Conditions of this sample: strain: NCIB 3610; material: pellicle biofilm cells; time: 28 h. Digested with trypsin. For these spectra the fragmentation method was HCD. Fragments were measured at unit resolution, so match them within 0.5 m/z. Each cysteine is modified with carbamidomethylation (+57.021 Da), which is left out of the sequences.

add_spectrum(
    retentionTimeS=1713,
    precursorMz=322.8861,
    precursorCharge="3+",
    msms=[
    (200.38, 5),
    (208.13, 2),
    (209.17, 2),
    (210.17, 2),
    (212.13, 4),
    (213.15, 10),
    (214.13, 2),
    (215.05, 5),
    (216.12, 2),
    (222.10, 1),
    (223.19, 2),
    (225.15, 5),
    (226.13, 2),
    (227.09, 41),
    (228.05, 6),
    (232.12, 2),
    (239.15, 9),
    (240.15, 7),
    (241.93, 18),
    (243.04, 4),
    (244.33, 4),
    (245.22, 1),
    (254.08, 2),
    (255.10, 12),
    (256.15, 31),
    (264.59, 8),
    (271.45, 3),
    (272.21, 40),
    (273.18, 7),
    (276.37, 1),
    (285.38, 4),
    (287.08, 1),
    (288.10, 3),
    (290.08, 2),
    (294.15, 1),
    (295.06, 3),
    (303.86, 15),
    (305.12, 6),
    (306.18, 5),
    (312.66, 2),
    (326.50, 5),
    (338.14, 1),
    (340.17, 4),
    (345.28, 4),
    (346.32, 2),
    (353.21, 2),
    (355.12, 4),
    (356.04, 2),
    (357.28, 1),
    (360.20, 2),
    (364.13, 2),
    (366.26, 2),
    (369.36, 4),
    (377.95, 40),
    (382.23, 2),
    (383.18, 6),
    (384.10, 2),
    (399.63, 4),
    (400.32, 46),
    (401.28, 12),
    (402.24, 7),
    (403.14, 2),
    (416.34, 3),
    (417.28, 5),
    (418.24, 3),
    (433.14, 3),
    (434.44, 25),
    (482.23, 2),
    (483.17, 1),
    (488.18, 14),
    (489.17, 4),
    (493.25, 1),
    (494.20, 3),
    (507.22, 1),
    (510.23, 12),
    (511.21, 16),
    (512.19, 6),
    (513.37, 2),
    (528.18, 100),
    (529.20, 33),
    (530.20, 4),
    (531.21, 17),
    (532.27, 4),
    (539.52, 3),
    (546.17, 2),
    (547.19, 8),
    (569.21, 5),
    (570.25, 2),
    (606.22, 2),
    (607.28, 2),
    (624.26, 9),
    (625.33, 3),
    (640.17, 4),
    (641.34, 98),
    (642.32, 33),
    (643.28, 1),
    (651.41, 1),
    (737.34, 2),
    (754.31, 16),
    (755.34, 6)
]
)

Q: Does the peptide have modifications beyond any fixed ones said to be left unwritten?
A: No reportable modification.

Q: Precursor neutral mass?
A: Neutral mass: 965.636 Da; formula: (m/z − 1.00728) × 3.

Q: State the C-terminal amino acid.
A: Arginine (R).

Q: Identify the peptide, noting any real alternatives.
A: VLLLQKPR
Match confidence: 99%

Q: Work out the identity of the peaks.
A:
m/z 213.15: b2
m/z 255.10: y2-NH3
m/z 264.59: y4++
m/z 272.21: y2
m/z 377.95: y6++
m/z 400.32: y3
m/z 401.28: y3 isotope
m/z 434.44: y7++
m/z 511.21: y4-NH3
m/z 512.19: y4-NH3 isotope
m/z 528.18: y4
m/z 529.20: y4 isotope
m/z 624.26: y5-NH3
m/z 625.33: y5-NH3 isotope
m/z 641.34: y5
m/z 642.32: y5 isotope
m/z 754.31: y6
m/z 755.34: y6 isotope

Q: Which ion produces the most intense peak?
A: Ion y4 is the peak at m/z 528.18: the last 4 residues (QKPR), charge 1+.

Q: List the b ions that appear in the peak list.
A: b2.